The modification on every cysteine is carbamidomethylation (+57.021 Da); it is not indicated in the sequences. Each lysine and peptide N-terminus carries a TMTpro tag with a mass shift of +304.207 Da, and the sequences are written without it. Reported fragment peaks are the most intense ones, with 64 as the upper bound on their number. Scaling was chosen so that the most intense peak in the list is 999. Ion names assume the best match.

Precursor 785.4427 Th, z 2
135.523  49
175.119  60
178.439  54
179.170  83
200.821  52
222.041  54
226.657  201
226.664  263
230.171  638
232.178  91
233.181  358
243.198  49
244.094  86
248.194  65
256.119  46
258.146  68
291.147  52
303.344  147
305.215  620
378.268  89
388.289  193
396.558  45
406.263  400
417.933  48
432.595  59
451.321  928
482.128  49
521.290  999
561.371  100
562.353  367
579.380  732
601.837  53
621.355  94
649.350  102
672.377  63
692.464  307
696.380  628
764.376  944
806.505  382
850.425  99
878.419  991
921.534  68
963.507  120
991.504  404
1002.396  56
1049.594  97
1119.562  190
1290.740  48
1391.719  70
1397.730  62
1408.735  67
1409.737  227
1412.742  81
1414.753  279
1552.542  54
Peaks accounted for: 451.321 (y1 +K); 579.380 (y2 +Q); 692.464 (y3 +I); 806.505 (y4 +N); 921.534 (y5 +D); 1049.594 (y6 +Q); 406.263 (b1 +T); 521.290 (b2 +D); 649.350 (b3 +Q); 764.376 (b4 +D); 878.419 (b5 +N); 991.504 (b6 +I); 1119.562 (b7 +Q); 561.371 (y2-H2O); 562.353 (y2-NH3); 378.268 (a1); 621.355 (a3); 850.425 (a5); 963.507 (a6); 244.094 (internal-DQ); 305.215 (tag ion)
Best hit: TDQDNIQK
Posterior probability: 99%
PTMs: only the fixed ones; Molecular formula: C54[13C]14H114N14[15N]4O23; Precursor mass error: +3.4 ppm; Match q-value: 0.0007; Neutral mass: 1568.871 Da; Order taken from the database: none

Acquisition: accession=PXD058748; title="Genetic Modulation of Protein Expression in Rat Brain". The sample is from Rattus norvegicus. The digesting enzyme was trypsin. Fragmentation by HCD; spectra measured on Orbitrap Fusion.